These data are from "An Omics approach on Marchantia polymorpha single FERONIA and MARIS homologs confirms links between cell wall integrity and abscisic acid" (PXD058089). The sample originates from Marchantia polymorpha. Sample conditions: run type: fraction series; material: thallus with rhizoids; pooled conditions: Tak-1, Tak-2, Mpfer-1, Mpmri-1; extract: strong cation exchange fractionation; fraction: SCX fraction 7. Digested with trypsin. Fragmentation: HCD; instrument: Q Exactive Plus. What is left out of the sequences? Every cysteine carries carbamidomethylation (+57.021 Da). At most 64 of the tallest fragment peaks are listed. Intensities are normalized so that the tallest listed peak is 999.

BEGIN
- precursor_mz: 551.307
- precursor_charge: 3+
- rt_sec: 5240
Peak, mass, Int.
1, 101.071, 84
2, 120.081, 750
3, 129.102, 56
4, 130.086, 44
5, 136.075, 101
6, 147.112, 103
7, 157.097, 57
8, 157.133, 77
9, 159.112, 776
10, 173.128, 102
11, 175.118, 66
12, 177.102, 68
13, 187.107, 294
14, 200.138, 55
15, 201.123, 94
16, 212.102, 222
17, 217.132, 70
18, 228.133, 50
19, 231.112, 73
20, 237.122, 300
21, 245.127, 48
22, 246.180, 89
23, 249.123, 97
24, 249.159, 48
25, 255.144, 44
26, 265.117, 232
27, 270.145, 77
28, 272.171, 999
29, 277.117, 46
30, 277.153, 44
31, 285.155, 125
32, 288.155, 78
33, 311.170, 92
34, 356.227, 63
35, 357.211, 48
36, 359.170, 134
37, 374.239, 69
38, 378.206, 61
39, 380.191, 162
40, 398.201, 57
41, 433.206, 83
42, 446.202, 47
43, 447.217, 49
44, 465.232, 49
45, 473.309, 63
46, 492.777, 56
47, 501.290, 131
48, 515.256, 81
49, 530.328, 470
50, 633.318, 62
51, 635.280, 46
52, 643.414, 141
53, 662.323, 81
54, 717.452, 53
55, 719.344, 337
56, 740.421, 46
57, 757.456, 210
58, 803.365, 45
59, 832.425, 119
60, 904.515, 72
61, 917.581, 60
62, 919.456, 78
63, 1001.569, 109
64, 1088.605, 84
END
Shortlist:
1. SVTYLSPFNLGVQVK [99%]
Mods: none
Molecular formula: C77H122N18O22
Calculated monoisotopic mass: 1650.8981 Da
Explained intensity: 65%
Bonds covered: 12 of 14
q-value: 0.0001
Source protein: GDSL esterase/lipase (AXG93_1504s1270, A0A176VNT9)
Residues: 114-128
Protein's organism: Marchantia polymorpha
Stretches of unproven order: S1-V2, Y4-L5
Fragment assignments: 101.071 (imm. Q) | 120.081 (imm. F) | 129.102 (y1-H2O) | 130.086 (y1-NH3) | 136.075 (imm. Y) | 147.112 (y1) | 157.097 (internal-GV) | 159.112 (a2) | 173.128 (internal-VT-CO) | 187.107 (b2) | 200.138 (internal-NL-CO) | 201.123 (internal-VT) | 217.132 (internal-PF-CO) | 228.133 (internal-NL) | 237.122 (internal-TY-CO) | 245.127 (internal-PF) | 246.180 (y2) | 249.159 (internal-YL-CO) | 265.117 (internal-TY) | 270.145 (b3-H2O) | 277.153 (internal-YL) | 285.155 (internal-NLG) | 288.155 (b3) | 356.227 (y3-H2O) | 357.211 (y3-NH3) | 359.170 (internal-PFN) | 374.239 (y3) | 433.206 (b4-H2O) | 446.202 (internal-SPFN) | 465.232 (internal-TYLS) | 473.309 (y4) | 492.777 (y9-NH3^2) | 501.290 (y9^2) | 530.328 (y5) | 633.318 (b6-H2O) | 643.414 (y6) | 740.421 (y7-NH3) | 757.456 (y7) | 904.515 (y8) | 1001.569 (y9) | 1088.605 (y10)
Probably co-isolated: EFFPNVSIGFQDPR (3+), giving 175.118 (y1) | 272.171 (y2) | 277.117 (b2) | 515.256 (y4) | 635.280 (b5) | 662.323 (y5) | 719.344 (y6) | 832.425 (y7) | 919.456 (y8)